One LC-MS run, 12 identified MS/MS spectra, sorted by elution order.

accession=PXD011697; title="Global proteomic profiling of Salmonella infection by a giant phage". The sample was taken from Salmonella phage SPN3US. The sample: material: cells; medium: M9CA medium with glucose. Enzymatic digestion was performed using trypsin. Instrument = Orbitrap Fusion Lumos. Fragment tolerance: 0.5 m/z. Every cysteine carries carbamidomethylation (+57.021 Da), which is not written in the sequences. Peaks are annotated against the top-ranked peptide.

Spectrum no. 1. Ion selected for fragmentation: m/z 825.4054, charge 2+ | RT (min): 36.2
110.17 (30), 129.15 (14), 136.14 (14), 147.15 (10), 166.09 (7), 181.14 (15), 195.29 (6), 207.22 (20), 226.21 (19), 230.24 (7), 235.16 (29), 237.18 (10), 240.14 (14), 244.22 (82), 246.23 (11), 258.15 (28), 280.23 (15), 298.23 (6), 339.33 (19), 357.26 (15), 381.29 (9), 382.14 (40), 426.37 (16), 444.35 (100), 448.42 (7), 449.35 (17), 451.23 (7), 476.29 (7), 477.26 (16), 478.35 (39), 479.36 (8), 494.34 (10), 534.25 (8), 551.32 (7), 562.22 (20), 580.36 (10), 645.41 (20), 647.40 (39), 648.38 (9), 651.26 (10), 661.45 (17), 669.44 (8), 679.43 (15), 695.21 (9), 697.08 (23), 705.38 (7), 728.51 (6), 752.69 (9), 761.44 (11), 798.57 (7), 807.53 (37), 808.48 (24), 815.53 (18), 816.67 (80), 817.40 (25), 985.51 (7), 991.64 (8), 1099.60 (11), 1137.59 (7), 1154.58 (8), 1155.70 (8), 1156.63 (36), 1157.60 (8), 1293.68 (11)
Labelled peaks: {"147.15": "y1+ +K", "244.22": "y2+ +P", "381.29": "y3+ +H", "478.35": "y4+ +P", "728.51": "y6+ +SY", "815.53": "y7+ +S", "985.51": "y9+ +GL", "1099.60": "y10+ +N", "1156.63": "y11+ +G", "1293.68": "y12+ +H", "697.08": "y13++ +V", "761.44": "y14++ +E", "258.15": "b2+ +QE", "357.26": "b3+ +V", "494.34": "b4+ +H", "551.32": "b5+ +G", "129.15": "y1-H2O+", "226.21": "y2-H2O+", "798.57": "y7-NH3+", "240.14": "b2-H2O+", "339.33": "b3-H2O+", "476.29": "b4-H2O+", "477.26": "b4-NH3+", "534.25": "b5-NH3+", "705.38": "b7-NH3+", "817.40": "b8-H2O+", "991.64": "b10-H2O+", "1154.58": "b11-H2O+", "1155.70": "b11-NH3+", "230.24": "a2+", "647.40": "y12++ or b6-H2O+", "816.67": "precursor-H2O++", "110.17": "imm. H", "136.14": "imm. Y", "479.36": "y4+ M+1", "1157.60": "y11+ M+1"}
Top hit: QEVHGNGLSSYPHPK
Probability correct: 0.99
Error: +0.3 ppm
Bonds covered: 12 of 14
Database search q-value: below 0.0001

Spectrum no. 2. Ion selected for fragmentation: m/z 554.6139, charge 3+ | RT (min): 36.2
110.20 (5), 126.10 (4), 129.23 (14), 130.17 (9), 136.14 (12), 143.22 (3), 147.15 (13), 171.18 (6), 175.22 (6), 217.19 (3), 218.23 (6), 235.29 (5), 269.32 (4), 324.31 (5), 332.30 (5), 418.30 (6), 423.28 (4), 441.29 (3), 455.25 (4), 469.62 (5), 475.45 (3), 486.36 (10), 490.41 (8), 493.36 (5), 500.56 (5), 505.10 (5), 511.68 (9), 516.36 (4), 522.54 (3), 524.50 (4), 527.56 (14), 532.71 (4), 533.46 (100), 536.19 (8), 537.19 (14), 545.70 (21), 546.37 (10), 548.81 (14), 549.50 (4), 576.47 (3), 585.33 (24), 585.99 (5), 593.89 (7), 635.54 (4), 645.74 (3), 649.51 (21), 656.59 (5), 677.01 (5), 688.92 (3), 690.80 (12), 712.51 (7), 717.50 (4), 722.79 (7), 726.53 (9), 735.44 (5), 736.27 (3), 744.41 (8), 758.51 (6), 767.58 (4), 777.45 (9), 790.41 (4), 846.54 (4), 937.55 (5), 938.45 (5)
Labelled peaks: {"147.15": "y1+ +K", "218.23": "y2+ +A", "493.36": "y4+ +QM[Oxidation]", "688.92": "y11++", "511.68": "y12+++ +R", "527.56": "b8++", "585.33": "b9++ +D", "649.51": "b10++ +Q", "129.23": "y1-H2O+", "548.81": "precursor-H2O+++"}
Top hit: ERLEQLREDQM[Oxidation]AK
Probability correct: 0.99
Error: -0.2 ppm
Bonds covered: 7 of 12
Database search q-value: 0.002

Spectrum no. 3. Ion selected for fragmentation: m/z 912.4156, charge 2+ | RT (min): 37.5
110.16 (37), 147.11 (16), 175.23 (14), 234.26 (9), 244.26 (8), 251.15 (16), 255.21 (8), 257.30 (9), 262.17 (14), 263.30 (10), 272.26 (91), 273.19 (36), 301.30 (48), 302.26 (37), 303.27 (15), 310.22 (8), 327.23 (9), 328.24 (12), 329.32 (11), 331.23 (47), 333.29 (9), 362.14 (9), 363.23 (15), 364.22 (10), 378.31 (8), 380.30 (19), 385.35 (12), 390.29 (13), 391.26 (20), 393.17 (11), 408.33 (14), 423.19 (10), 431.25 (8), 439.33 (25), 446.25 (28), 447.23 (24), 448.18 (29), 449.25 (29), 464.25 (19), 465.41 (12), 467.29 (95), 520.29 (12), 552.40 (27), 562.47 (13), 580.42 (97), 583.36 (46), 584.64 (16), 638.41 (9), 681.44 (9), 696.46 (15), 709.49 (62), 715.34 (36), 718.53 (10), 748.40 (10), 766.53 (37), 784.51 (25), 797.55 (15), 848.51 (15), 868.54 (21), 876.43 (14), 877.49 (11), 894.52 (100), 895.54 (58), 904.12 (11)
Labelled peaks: {"147.11": "y1+ +K", "234.26": "y2+ +S", "331.23": "y3+ +P", "446.25": "y4+ +D", "715.34": "y7+ +PGD", "848.51": "y17++", "408.33": "b4+", "390.29": "b4-H2O+", "391.26": "b4-NH3+", "380.30": "a4+", "110.16": "imm. H"}
Top hit: QAAHPM[Oxidation]ADSAIPGDDPSK
Probability correct: 0.90
Error: +0.6 ppm
Bonds covered: 7 of 17
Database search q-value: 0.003

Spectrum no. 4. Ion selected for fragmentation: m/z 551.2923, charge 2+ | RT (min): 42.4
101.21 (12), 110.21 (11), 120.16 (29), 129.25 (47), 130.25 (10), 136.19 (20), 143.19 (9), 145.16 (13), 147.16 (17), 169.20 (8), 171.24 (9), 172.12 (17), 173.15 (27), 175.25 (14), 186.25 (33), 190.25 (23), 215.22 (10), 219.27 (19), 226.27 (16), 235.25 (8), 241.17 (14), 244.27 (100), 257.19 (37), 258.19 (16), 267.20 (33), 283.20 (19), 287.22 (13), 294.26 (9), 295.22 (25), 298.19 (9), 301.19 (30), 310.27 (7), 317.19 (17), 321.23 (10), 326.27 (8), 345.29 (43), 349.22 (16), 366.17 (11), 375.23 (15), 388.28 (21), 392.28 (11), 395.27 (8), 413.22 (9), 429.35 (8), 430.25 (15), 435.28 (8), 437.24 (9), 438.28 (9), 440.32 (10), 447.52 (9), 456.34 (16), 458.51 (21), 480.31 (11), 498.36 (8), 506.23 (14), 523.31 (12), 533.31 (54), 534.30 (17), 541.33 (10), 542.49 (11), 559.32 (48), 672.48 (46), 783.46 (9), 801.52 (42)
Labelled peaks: {"147.16": "y1+ +K", "244.27": "y2+ +P", "345.29": "y3+ +T", "559.32": "y5+ +TL", "672.48": "y6+ +L", "801.52": "y7+ +E", "173.15": "b2+ +DG", "301.19": "b3+ +Q", "430.25": "b4+ +E", "129.25": "y1-H2O+", "226.27": "y2-H2O+", "440.32": "y4-H2O+", "283.20": "b3-H2O+", "413.22": "b4-NH3+", "145.16": "a2+", "542.49": "precursor-H2O++"}
Top hit: DGQELTLTPK
Probability correct: 0.99
Error: -1.2 ppm
Bonds covered: 7 of 9
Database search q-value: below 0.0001

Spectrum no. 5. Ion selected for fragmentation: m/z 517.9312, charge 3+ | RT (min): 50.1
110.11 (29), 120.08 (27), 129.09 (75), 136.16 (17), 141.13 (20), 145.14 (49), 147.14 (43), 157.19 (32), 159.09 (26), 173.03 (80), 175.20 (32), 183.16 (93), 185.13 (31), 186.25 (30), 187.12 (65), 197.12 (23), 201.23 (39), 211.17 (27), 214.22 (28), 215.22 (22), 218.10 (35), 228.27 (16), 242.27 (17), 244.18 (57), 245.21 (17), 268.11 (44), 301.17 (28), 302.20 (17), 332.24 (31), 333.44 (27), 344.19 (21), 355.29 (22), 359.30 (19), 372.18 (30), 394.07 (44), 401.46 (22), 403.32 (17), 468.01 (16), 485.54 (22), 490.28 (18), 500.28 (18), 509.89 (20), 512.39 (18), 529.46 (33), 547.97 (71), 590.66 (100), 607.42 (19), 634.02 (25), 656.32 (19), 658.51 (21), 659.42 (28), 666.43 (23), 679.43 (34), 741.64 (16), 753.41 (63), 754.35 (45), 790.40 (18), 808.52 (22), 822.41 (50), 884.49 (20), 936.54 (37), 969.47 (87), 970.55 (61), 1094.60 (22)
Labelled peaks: {"147.14": "y1+ +K", "656.32": "y5+", "753.41": "y6+ +P", "969.47": "y8+ +SE", "485.54": "y8++", "590.66": "y10++ +PI", "394.07": "y10+++", "634.02": "y11++ +S", "173.03": "b2+ +AT", "129.09": "y1-H2O+", "355.29": "b4-H2O+", "145.14": "a2+", "110.11": "imm. H", "159.09": "imm. W", "970.55": "y8+ M+1"}
Top hit: ATISPISEPHDAWK
Probability correct: 0.99
Error: -0.7 ppm
Bonds covered: 7 of 13
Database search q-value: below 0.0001

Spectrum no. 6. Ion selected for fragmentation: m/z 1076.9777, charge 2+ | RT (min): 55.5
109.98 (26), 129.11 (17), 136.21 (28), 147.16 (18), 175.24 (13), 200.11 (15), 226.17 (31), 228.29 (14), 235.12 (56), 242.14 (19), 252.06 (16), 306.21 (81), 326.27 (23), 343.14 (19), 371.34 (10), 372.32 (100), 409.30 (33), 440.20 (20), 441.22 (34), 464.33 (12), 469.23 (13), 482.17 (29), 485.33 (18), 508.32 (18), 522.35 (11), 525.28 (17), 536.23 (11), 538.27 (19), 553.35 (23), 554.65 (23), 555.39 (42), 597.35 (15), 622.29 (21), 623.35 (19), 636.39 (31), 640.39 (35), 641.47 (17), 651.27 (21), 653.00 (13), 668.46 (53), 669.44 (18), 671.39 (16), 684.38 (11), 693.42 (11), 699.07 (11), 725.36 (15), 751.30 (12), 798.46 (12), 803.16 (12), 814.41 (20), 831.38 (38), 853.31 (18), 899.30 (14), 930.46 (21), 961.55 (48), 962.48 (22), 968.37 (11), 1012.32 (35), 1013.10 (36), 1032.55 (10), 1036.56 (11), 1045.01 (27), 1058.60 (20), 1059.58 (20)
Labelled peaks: {"147.16": "y1+ +K", "372.32": "y3+ +PQ", "485.33": "y4+ +L", "622.29": "y5+ +H", "693.42": "y6+ +A", "968.37": "y8+ +DC", "235.12": "b2+ +SM[Oxidation]", "306.21": "b3+ +A", "469.23": "b4+ +Y", "671.39": "b6+ +SD", "129.11": "y1-H2O+", "538.27": "b5-H2O+", "441.22": "a4+", "853.31": "b8-H2O+ or y7+", "109.98": "imm. H", "136.21": "imm. Y"}
Top hit: SM[Oxidation]AYSDVTWQDCAHLPQK
Probability correct: 0.99
Error: +2.5 ppm
Bonds covered: 10 of 17
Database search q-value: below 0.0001

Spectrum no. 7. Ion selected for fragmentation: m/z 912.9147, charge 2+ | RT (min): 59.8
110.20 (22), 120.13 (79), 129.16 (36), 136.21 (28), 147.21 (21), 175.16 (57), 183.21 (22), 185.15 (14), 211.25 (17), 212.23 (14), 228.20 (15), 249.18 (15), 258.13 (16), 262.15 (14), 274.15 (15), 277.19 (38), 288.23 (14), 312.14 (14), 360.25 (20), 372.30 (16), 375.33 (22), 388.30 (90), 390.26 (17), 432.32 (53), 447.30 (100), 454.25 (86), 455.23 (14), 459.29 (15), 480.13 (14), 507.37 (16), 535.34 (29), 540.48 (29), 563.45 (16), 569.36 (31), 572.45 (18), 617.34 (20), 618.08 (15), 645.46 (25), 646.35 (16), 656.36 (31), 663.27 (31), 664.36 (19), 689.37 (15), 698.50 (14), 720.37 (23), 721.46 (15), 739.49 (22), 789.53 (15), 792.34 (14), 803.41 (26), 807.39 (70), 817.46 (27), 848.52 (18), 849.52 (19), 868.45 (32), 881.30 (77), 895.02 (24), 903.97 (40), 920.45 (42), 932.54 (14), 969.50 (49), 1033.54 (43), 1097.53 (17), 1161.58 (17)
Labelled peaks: {"175.16": "y1+ +R", "274.15": "y2+ +V", "375.33": "y3+ +T", "432.32": "y4+ +G", "569.36": "y5+ +H", "656.36": "y6+ +S", "803.41": "y7+ +M[Oxidation]", "932.54": "y8+ +E", "1033.54": "y9+ +T", "1161.58": "y10+ +Q", "388.30": "b3+ +[Gln->pyro-Glu]-QYL", "535.34": "b4+ +F", "664.36": "b5+ +E", "792.34": "b6+ +Q", "258.13": "b2-NH3+", "360.25": "a3+", "507.37": "a4+", "903.97": "precursor-H2O++", "110.20": "imm. H", "120.13": "imm. F", "136.21": "imm. Y"}
Top hit: [Gln->pyro-Glu]-QYLFEQTEM[Oxidation]SHGTVR
Probability correct: 0.99
Error: -0.0 ppm
Bonds covered: 12 of 14
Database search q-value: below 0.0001

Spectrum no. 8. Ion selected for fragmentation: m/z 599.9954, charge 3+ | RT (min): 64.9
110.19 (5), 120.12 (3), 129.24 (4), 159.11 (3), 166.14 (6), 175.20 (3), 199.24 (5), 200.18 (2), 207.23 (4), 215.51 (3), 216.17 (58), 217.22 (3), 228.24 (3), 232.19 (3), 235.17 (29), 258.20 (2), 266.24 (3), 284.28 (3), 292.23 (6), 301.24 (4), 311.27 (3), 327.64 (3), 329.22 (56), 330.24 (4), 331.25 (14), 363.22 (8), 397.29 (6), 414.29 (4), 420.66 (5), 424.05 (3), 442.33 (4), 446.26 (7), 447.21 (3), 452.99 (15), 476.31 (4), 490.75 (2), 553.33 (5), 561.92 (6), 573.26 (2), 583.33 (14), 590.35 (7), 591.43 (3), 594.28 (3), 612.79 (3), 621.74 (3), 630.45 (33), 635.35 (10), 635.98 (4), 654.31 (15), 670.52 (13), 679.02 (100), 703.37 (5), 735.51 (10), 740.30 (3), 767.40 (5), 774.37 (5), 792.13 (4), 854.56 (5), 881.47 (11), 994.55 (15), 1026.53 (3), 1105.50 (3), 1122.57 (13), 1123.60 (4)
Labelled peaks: {"175.20": "y1+ +R", "232.19": "y2+ +G", "331.25": "y3+ +V", "166.14": "y3++", "446.26": "y4+ +D", "583.33": "y5+ +H", "654.31": "y6+ +A", "327.64": "y6++", "767.40": "y7+ +I", "881.47": "y8+ +N", "994.55": "y9+ +L", "1122.57": "y10+ +Q", "561.92": "y10++", "630.45": "y11++ +H", "679.02": "y12++ +P", "452.99": "y12+++", "735.51": "y13++ +I", "792.13": "y14++ +L", "216.17": "b2+ +TN", "329.22": "b3+ +L", "442.33": "b4+ +I", "311.27": "b3-H2O+", "301.24": "a3+", "110.19": "imm. H", "1123.60": "y10+ M+1"}
Top hit: TNLIPHQLNIAHDVGR
Probability correct: 0.99
Error: -0.1 ppm
Bonds covered: 14 of 15
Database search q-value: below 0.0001

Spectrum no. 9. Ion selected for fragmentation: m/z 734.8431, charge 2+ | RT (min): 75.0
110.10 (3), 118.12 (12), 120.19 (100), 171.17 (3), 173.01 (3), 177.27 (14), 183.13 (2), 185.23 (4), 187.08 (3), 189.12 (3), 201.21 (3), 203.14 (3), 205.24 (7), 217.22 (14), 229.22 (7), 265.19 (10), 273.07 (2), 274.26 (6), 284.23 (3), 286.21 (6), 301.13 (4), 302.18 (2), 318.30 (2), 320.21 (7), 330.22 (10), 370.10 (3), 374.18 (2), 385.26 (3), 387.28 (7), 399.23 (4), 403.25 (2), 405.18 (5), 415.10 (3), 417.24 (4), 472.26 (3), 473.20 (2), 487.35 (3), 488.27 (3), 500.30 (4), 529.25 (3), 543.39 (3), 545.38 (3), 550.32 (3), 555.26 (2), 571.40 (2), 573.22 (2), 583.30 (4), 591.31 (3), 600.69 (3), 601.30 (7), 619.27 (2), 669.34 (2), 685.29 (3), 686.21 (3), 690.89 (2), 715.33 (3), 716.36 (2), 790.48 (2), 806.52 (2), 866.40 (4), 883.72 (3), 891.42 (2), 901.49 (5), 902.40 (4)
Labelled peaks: {"118.12": "y1+ +V", "265.19": "y2+ +F", "550.32": "y5+ +LDG", "217.22": "b2+ +TD", "330.22": "b3+ +L", "417.24": "b4+ +S", "619.27": "b6+ +TT", "790.48": "b8+ +NG", "399.23": "b4-H2O+", "500.30": "b5-H2O+", "601.30": "b6-H2O+", "715.33": "b7-H2O+", "901.49": "b9-H2O+", "189.12": "a2+", "591.31": "a6+", "891.42": "a9+", "120.19": "imm. F"}
Top hit: TDLSTTNGELDGFV
Probability correct: 0.99
Error: -0.9 ppm
Bonds covered: 8 of 13
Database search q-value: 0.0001

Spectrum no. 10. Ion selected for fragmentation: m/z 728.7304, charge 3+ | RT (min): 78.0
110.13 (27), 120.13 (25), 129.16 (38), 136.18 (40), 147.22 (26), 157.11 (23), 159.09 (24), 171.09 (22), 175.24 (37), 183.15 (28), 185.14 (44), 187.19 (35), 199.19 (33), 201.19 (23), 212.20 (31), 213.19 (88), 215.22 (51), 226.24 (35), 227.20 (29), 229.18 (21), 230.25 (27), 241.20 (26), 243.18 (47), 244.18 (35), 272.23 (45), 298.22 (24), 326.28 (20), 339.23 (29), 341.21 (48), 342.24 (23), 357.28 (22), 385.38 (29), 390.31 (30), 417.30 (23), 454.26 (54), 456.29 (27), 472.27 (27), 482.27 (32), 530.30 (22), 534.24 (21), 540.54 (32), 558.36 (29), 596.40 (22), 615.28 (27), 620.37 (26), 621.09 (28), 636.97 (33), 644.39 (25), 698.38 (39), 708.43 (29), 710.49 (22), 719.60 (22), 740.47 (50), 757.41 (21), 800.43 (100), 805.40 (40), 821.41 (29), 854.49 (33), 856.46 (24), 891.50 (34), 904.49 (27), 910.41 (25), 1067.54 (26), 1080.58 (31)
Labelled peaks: {"175.24": "y1+ +R", "272.23": "y2+ +P", "385.38": "y3+ +L", "456.29": "y4+ +A", "891.50": "y8+", "800.43": "y14++", "243.18": "b2+ +EL", "357.28": "b3+ +N", "472.27": "b4+ +D", "1067.54": "b9+", "157.11": "y1-H2O+", "339.23": "b3-H2O+", "454.26": "b4-H2O+", "215.22": "a2+", "534.24": "b9++ or y14+++", "110.13": "imm. H"}
Top hit: ELNDIPQQELIGHQLALPR
Probability correct: 0.99
Error: -0.2 ppm
Bonds covered: 10 of 18
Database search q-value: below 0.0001

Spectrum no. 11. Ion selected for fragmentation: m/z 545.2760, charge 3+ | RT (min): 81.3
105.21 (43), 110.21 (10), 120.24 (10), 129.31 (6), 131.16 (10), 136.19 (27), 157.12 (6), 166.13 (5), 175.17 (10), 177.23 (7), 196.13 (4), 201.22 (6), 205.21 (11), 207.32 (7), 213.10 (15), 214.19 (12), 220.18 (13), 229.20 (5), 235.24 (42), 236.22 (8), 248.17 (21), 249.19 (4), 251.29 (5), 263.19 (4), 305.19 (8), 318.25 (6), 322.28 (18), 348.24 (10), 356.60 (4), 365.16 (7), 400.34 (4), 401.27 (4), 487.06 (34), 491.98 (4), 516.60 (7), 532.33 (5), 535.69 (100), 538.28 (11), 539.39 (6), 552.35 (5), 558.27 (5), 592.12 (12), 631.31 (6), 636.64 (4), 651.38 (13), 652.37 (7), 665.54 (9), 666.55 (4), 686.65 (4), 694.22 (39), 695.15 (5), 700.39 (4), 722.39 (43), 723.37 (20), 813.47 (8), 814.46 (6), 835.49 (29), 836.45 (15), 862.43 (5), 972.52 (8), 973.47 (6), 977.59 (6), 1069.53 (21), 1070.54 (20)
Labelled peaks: {"175.17": "y1+ +R", "322.28": "y2+ +F", "538.28": "y4+ +SE", "651.38": "y5+ +L", "722.39": "y6+ +A", "835.49": "y7+ +I", "972.52": "y8+ +H", "487.06": "y8++", "1069.53": "y9+ +P", "535.69": "y9++", "592.12": "y10++ +L", "665.54": "y11++ +F", "694.22": "y12++ +G", "248.17": "b2+ +SC", "400.34": "b7++", "157.12": "y1-H2O+", "220.18": "a2+", "110.21": "imm. H", "120.24": "imm. F", "652.37": "y5+ M+1", "723.37": "y6+ M+1", "836.45": "y7+ M+1", "973.47": "y8+ M+1"}
Top hit: SCGFLPHIALSEFR
Probability correct: 0.99
Error: -1.3 ppm
Bonds covered: 11 of 13
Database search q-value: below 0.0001

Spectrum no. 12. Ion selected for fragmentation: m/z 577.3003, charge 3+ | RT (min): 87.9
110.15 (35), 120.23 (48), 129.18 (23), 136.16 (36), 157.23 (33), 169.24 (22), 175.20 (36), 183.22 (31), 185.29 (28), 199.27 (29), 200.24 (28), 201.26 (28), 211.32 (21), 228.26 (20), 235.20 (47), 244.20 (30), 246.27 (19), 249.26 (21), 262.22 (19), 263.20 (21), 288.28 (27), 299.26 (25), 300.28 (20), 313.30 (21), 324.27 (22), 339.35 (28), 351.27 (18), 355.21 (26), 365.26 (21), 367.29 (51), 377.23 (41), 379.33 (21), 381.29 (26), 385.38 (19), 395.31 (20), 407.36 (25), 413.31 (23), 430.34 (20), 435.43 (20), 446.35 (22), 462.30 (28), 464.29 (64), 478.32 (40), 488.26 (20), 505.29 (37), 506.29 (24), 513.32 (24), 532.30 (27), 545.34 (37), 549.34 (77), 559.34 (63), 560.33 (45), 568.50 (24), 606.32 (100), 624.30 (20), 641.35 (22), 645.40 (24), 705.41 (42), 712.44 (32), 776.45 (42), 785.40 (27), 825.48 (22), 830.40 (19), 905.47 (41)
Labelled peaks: {"175.20": "y1+ +R", "377.23": "y3+ +AM", "505.29": "y4+ +Q", "606.32": "y5+ +T", "705.41": "y6+ +V", "776.45": "y7+ +A", "905.47": "y8+ +E", "545.34": "y10++ +AI", "185.29": "b2+ +AL", "313.30": "b3+ +Q", "641.35": "b6+ +AQE", "712.44": "b7+ +A", "825.48": "b8+ +I", "413.31": "b8++", "513.32": "b10++ +EA", "488.26": "y4-NH3+", "624.30": "b6-NH3+"}
Top hit: ALQAQEAIEAVTQAMR
Probability correct: 0.99
Error: -2.2 ppm
Bonds covered: 11 of 15
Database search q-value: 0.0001